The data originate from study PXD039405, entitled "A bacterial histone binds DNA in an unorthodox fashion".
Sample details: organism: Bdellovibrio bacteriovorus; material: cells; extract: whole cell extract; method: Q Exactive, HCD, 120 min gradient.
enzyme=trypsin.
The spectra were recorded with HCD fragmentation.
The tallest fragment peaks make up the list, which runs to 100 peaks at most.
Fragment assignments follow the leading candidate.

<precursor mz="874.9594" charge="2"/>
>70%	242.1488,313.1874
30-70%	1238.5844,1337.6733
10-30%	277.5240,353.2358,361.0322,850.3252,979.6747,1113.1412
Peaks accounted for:
* 242.1488 = b(2)
* 313.1874 = b(3)
* 1238.5844 = y(12)
* 1337.6733 = y(13)
Likeliest peptide: IQAVVGTESAIM[+15.9949]SGIEK (fairly high)
Mods: oxidation on M12
Formula: C74H129N19O27S
Matched intensity: 77%
Bond coverage: 4 of 16
Organism: Bdellovibrio bacteriovorus
Neutral mass: 1747.904 Da